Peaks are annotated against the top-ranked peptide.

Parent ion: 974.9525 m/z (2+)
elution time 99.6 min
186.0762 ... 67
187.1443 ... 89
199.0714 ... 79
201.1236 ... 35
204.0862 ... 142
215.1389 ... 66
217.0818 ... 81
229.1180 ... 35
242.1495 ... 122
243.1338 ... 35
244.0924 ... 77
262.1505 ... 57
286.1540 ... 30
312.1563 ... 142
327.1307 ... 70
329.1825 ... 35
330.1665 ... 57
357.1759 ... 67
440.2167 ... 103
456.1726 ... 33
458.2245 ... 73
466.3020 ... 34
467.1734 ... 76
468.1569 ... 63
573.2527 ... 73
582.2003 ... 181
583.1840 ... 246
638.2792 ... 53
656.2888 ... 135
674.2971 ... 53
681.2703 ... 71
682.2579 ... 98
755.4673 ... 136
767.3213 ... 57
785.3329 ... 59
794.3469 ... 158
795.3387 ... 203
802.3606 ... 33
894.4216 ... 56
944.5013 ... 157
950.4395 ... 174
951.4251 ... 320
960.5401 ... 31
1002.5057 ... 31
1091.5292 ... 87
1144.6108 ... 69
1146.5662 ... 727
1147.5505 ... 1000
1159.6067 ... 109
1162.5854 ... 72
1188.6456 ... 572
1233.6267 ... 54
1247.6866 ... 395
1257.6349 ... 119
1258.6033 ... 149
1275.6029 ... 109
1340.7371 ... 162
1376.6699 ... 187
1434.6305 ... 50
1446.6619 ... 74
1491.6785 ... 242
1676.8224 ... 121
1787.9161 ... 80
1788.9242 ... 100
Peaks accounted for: 467.1734 = y3 +C(cam)C(cam)K, 582.2003 = y4 +D, 681.2703 = y5 +V, 794.3469 = y6 +L, 950.4395 = y8 +GV, 1146.5662 = y10 +PV, 1275.6029 = y11 +Q(deam), 1376.6699 = y12 +T, 1491.6785 = y13 +D, 217.0818 = b2 +ES, 330.1665 = b3 +L, 458.2245 = b4 +Q, 573.2527 = b5 +D, 674.2971 = b6 +T, 199.0714 = b2-H2O, 312.1563 = b3-H2O, 440.2167 = b4-H2O, 656.2888 = b6-H2O, 785.3329 = b7-H2O, 329.1825 = int SLQ, 357.1759 = int LQD, 466.3020 = int PVGVL
Best candidate: ESLQDTQ(deam)PVGVLVDC(cam)C(cam)K, 99%
Modified residues: deamidation on Q7, carbamidomethylation on C15 and carbamidomethylation on C16
Calculated monoisotopic mass: 1947.8918 Da
Bonds covered: 11 of 16
Protein match: RNA cytidine acetyltransferase (NAT10, Q9H0A0)
Residues: 240-256
Species: Homo sapiens
Precursor neutral mass: 1947.890 Da
Residues whose order the peaks leave open: E1-S2, P8-V9, G10-V11, C15-K17

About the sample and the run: The sample originates from Homo sapiens. The sample: run type: fraction series; material: cell lysate tryptic digest; method: 2D SCX-RP UHPLC-MS/MS, long gradients; fraction: SCX 10 mM salt step. The enzyme used for digestion was trypsin. For these spectra the fragmentation method was HCD.